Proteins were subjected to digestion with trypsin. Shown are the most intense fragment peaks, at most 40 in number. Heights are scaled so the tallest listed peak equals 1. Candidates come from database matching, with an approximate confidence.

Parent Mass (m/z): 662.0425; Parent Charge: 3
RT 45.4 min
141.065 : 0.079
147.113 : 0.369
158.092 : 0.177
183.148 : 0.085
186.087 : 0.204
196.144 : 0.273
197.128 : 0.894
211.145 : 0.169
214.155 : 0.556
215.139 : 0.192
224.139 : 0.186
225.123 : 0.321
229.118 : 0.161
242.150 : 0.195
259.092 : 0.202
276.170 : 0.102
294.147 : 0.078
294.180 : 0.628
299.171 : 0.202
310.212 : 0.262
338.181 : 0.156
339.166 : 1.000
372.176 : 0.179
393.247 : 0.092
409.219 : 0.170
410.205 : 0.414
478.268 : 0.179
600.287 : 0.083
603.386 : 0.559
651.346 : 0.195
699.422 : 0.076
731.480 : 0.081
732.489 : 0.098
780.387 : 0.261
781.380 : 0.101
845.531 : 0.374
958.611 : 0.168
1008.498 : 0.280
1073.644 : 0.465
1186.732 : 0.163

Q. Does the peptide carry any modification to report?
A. No modification to report.

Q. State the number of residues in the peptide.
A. Number of residues: 17.

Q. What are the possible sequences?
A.
#1 QLNALEELDINKPLVFK (confidence 99%)

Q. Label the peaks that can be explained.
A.
147.113  y1
158.092  internal-NA-CO
183.148  internal-PL-CO
186.087  internal-NA
197.128  y3++
211.145  internal-PL
214.155  a2
224.139  b2-H2O
225.123  b2-NH3
229.118  internal-LD
242.150  b2
259.092  internal-EE
276.170  y2-H2O
294.180  y2
299.171  internal-LNA
310.212  internal-PLV
338.181  b3-H2O
339.166  b3-NH3
372.176  internal-LEE
393.247  y3
409.219  b4-H2O
410.205  b4-NH3
603.386  y5
651.346  b6-H2O
731.480  y6
780.387  b7-H2O
781.380  b7-NH3
845.531  y7
958.611  y8
1008.498  b9-H2O
1073.644  y9
1186.732  y10